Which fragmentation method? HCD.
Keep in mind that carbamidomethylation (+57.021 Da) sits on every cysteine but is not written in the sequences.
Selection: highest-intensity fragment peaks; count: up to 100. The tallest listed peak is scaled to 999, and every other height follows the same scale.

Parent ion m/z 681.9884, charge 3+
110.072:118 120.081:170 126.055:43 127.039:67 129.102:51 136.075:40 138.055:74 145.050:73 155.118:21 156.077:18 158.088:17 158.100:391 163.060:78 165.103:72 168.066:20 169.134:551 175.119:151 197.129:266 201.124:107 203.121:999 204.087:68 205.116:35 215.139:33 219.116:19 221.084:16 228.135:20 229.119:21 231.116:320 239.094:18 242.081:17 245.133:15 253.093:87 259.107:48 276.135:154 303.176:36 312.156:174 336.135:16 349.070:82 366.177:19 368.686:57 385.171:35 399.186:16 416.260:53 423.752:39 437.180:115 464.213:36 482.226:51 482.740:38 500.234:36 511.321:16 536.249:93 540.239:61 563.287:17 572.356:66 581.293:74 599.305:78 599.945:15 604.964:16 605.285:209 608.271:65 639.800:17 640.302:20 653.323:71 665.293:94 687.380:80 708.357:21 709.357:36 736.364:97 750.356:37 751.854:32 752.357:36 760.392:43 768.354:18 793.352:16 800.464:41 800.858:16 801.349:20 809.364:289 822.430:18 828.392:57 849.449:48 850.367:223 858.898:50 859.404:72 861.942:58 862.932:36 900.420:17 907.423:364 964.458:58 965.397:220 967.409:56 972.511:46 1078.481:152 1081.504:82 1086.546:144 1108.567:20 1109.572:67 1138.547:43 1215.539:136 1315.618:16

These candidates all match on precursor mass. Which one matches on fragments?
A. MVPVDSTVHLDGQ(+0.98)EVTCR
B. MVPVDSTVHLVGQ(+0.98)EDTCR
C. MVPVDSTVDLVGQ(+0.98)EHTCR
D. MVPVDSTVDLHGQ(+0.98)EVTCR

MVPVDSTVHLDGQ(+0.98)EVTCR, labeled A.

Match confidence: very high, 99%
Assigned peaks:
110.072	H immonium
175.119	y1
203.121	a2
231.116	b2
312.156	internal PVD
366.177	internal HLD
399.186	internal PVDS
500.234	internal PVDST
599.305	internal PVDSTV
605.285	y16^3
608.271	y10^2
751.854	y13^2
752.357	y13^2 iso1
793.352	y6
800.858	y14-NH3^2
809.364	y14^2
850.367	y7
858.898	y15^2
859.404	y15^2 iso1
907.423	y16^2
965.397	y8
1078.481	y9
1215.539	y10